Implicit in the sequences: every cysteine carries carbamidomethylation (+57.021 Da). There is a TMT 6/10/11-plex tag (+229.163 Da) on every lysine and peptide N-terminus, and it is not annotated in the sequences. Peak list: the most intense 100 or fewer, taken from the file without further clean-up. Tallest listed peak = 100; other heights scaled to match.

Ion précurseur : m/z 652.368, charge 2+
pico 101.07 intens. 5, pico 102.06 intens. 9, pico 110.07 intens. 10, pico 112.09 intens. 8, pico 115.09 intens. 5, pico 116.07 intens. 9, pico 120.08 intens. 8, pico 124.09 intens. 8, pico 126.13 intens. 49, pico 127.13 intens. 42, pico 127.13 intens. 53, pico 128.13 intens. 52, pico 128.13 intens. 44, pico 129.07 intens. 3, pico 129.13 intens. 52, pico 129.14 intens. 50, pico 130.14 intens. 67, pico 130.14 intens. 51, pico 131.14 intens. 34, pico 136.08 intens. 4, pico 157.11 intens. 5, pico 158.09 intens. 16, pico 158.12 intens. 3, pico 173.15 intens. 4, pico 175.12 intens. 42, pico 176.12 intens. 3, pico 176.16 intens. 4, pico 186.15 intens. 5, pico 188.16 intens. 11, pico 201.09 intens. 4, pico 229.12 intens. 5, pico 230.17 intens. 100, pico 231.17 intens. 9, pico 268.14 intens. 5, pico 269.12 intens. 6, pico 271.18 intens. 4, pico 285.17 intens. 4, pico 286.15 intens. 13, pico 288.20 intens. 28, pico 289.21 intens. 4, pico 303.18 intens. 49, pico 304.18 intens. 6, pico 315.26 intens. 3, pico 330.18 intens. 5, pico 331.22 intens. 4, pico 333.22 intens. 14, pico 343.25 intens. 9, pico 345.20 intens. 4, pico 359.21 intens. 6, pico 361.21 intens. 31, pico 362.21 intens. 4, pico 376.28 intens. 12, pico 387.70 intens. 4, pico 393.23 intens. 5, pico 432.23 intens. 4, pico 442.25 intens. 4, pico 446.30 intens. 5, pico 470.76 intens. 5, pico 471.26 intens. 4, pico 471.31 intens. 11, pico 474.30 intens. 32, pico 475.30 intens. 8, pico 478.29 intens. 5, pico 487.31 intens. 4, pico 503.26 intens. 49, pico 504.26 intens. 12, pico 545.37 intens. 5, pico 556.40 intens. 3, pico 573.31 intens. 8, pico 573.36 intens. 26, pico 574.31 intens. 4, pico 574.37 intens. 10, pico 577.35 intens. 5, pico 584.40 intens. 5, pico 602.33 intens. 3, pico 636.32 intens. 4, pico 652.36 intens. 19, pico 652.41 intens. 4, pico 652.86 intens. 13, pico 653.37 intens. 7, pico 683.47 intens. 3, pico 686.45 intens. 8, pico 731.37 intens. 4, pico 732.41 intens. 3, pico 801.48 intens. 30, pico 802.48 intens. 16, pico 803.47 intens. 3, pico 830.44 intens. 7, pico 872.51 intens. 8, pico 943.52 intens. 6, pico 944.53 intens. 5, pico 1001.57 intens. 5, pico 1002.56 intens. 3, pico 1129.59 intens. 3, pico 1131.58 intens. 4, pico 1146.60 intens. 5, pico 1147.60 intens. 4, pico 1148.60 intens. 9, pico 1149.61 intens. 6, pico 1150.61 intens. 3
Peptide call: MLVLDAEQR
Estimated confidence: firm, 99%
PTMs: only the fixed ones
Monoisotopic mass: 1302.7169 Da
Backbone bonds with an ion: 8 of 8
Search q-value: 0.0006
Neutral mass: 1302.721 Da
Peaks accounted for: 175.12 = y1; 303.18 = y2; 503.26 = y4; 731.37 = y6; 830.44 = y7; 943.52 = y8; 361.21 = b1; 474.30 = b2; 573.36 = b3; 686.45 = b4; 801.48 = b5; 872.51 = b6; 157.11 = y1-H2O; 158.09 = y1-NH3; 285.17 = y2-H2O; 286.15 = y2-NH3; 333.22 = a1; 446.30 = a2; 545.37 = a3; 652.36 = precursor++; 201.09 = internal AE; 229.12 = internal LD; 101.07 = Imm-Q; 102.06 = Imm-E; 112.09 = Imm-R-NH3; 230.17 = intact tag; 126.13 = tag reporter; 127.13 = tag reporter; 127.13 = tag reporter; 128.13 = tag reporter; 128.13 = tag reporter; 129.13 = tag reporter; 129.14 = tag reporter; 130.14 = tag reporter; 130.14 = tag reporter; 131.14 = tag reporter; 176.12 = y1 13C; 231.17 = intact tag 13C; 304.18 = y2 13C; 362.21 = b1 13C; 475.30 = b2 13C; 504.26 = y4 13C; 574.37 = b3 13C; 652.86 = precursor++ 13C; 653.37 = precursor++ 13C2; 802.48 = b5 13C; 944.53 = y8 13C

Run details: The sample material stems from Mus musculus. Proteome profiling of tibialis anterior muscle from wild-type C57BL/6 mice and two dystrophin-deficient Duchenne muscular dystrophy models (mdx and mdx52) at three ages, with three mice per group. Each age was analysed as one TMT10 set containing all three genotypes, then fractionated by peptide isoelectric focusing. Conditions of this sample: strain: C57BL/6 background; material: tibialis anterior muscle; health: mixed: healthy and Duchenne muscular dystrophy models; time: 80 weeks of age; multiplexed genotypes: wild type, mdx, mdx52 (3 mice each); fraction: IEF fraction 38. Digestion of the proteins employed trypsin. The instrument was Q Exactive, and the fragmentation method was HCD.